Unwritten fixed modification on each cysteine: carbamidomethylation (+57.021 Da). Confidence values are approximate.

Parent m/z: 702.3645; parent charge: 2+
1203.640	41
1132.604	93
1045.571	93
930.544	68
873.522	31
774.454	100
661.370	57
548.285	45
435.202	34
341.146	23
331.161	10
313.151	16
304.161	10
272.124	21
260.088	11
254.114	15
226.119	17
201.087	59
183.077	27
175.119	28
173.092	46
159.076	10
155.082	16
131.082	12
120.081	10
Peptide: EAASN[Deamidated]GVLLLMER
Estimated probability: 99%
Runners-up: none in contention
Elemental formula: C59H102N16O21S; Share of listed intensity explained: 92%; Source protein: Cerebellin-2 (CBLN2, Q8IUK8); Protein positions: 182-194; Organism: Homo sapiens; Observed mass: 1402.714 Da
Peak assignments: internal-AS-CO = 131.08 | internal-AS = 159.08 | a2 = 173.09 | y1 = 175.12 | b2-H2O = 183.08 | b2 = 201.09 | b3-H2O = 254.11 | internal-SN[Deamidated]G = 260.09 | b3 = 272.12 | y2 = 304.16 | b4-H2O = 341.15 | y3 = 435.20 | y4 = 548.29 | y5 = 661.37 | y6 = 774.45 | y7 = 873.52 | y8 = 930.54 | y9 = 1045.57 | y10 = 1132.60 | y11 = 1203.64

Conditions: Organism of origin: Homo sapiens. Conditions of this sample: clinical group: histologically normal; time: adult; material: frontal cortex; extract: basic reversed-phase peptide fractionation; method: basic reversed-phase fractionation, LTQ Orbitrap Elite; fraction: 07. Peptides were generated by digestion with trypsin. The spectra were recorded with HCD fragmentation.